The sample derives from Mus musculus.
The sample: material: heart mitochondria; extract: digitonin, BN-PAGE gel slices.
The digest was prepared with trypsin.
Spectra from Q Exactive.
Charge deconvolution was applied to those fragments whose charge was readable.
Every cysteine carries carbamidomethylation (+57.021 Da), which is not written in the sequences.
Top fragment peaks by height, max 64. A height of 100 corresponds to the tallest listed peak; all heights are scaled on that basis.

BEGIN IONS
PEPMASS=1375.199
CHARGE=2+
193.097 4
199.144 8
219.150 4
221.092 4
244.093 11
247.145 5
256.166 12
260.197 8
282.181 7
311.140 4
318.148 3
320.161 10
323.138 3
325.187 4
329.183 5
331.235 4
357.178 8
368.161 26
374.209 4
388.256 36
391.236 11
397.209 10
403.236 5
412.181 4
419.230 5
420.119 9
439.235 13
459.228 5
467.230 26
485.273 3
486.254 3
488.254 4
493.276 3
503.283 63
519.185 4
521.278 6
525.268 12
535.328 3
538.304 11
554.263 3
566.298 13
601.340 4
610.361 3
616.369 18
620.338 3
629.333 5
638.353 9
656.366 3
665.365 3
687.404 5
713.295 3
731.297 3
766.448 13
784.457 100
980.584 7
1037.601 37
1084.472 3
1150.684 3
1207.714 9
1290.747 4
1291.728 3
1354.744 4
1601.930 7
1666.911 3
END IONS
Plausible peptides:
1) VVGYFVSGCDPTIM(ox)GIGPVPAIN(deam)GALK - 99%
Molecular formula: C124H197N29O37S2
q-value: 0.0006
Measured neutral mass: 2748.383 Da
Stretches of unproven order: S7-D10, P11-I13, P18-V19, L26-K27
Explained peaks:
internal GY-CO: 193.097
b2+: 199.144
internal FV-CO: 219.150
internal GY: 221.092
internal N(deam)GA: 244.093
internal FV: 247.145
b3+: 256.166
y2+: 260.197
internal PAI: 282.181
internal YF: 311.140
internal IM(ox)G: 318.148
internal VGY: 320.161
internal GIGP: 325.187
y3+: 331.235
internal AIN(deam)G: 357.178
internal GYF: 368.161
y4+: 388.256
a4+: 391.236
internal PAIN(deam): 397.209
b4+: 419.230
internal SGCD: 420.119
internal PTIM(ox): 459.228
internal VGYF: 467.230
y5-NH3+: 486.254
y5+: 503.283
internal PAIN(deam)GA: 525.268
a5+: 538.304
b5+: 566.298
y6+: 616.369
internal PTIM(ox)GI: 629.333
b6+: 665.365
y7+: 687.404
y8+: 784.457
y10+: 980.584
y11+: 1037.601
b10+: 1084.472
y12+: 1150.684
y13+: 1207.714
y14-CH4SO+: 1290.747
y14+: 1354.744
y17-CH4SO+: 1601.930